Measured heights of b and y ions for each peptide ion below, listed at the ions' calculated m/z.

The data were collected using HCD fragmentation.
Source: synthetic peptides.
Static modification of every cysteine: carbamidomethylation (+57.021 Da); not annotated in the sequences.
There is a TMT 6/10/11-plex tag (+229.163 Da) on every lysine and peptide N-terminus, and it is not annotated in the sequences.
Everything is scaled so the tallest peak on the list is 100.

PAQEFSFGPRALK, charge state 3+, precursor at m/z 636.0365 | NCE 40
327.223 : 6% = b1
376.276 : 100% = y1
407.279 : 4% = y5²⁺
435.790 : 2% = y6²⁺
489.360 : 29% = y2
509.324 : 4% = y7²⁺
526.319 : 15% = b3
552.840 : 4% = y8²⁺
560.397 : 23% = y3
626.374 : 17% = y9²⁺
655.361 : 27% = b4
673.856 : 3% = b10²⁺
690.896 : 6% = y10²⁺
754.925 : 7% = y11²⁺
790.443 : 9% = y12²⁺
802.430 : 12% = b5
870.572 : 5% = y6
889.462 : 18% = b6
1017.641 : 4% = y7
1036.530 : 6% = b7
1093.552 : 8% = b8
1104.673 : 5% = y8
1251.741 : 7% = y9
1380.784 : 4% = y10
1508.842 : 3% = y11
1579.879 : 6% = y12

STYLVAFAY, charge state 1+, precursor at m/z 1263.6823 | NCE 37
317.202 : 15% = b1
418.250 : 38% = b2
581.313 : 100% = b3
694.397 : 98% = b4
793.466 : 47% = b5
864.503 : 24% = b6
1011.571 : 3% = b7

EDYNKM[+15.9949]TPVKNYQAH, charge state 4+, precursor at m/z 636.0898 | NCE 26
156.077 : 100% = y1
227.114 : 33% = y2
355.172 : 4% = y3
474.240 : 13% = b2
495.272 : 4% = y6²⁺
518.236 : 2% = y4
554.806 : 7% = b5²⁺
593.333 : 9% = y8²⁺
628.323 : 4% = b6²⁺
637.360 : 15% = b10³⁺
675.375 : 7% = b11³⁺
678.847 : 6% = b7²⁺
690.040 : 15% = y13³⁺
729.729 : 13% = b12³⁺
772.415 : 39% = b13³⁺
796.094 : 89% = b14³⁺

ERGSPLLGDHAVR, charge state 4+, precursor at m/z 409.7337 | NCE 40
175.119 : 78% = y1
241.645 : 31% = y4²⁺
258.161 : 15% = b2²⁺
274.187 : 33% = y2
286.671 : 14% = b3²⁺
299.159 : 3% = y5²⁺
327.670 : 6% = y6²⁺
330.187 : 97% = b4²⁺
345.224 : 100% = y3
359.213 : 10% = b1
378.714 : 28% = b5²⁺
384.212 : 4% = y7²⁺
435.256 : 53% = b6²⁺
482.283 : 49% = y4
491.798 : 8% = b7²⁺
515.314 : 3% = b2
520.309 : 8% = b8²⁺
572.335 : 3% = b3
577.822 : 31% = b9²⁺
597.310 : 6% = y5
654.332 : 19% = y6
659.367 : 4% = b4
756.420 : 6% = b5
767.416 : 8% = y7
869.504 : 11% = b6
880.500 : 3% = y8

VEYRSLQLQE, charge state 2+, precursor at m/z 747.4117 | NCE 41
276.119 : 28% = y2
329.239 : 76% = b1
432.742 : 14% = b5²⁺
458.281 : 100% = b2
553.314 : 50% = b7²⁺
609.856 : 21% = b8²⁺
621.345 : 52% = b3
673.885 : 17% = b9²⁺
977.562 : 29% = b6
1036.542 : 84% = y8
1105.620 : 22% = b7
1165.585 : 33% = y9

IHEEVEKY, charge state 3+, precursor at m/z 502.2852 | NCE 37
182.081 : 9% = y1
240.660 : 42% = b2²⁺
305.182 : 66% = b3²⁺
343.254 : 56% = b1
369.703 : 84% = b4²⁺
419.237 : 8% = b5²⁺
480.313 : 100% = b2
483.758 : 3% = b6²⁺
539.339 : 65% = y2
581.801 : 1% = y7²⁺
609.356 : 31% = b3
668.382 : 79% = y3
738.398 : 36% = b4
767.450 : 38% = y4
837.467 : 4% = b5
896.493 : 14% = y5
966.509 : 3% = b6
1025.535 : 4% = y6

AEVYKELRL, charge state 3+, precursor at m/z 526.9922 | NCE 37
132.102 : 5% = y1
288.203 : 49% = y2
301.207 : 11% = b1
401.287 : 62% = y3
430.250 : 28% = b2
444.297 : 1% = y5²⁺
525.323 : 42% = b5²⁺
525.829 : 56% = y6²⁺
529.318 : 24% = b3
530.330 : 12% = y4
575.363 : 6% = y7²⁺
589.845 : 100% = b6²⁺
639.885 : 6% = y8²⁺
646.387 : 20% = b7²⁺
692.382 : 5% = b4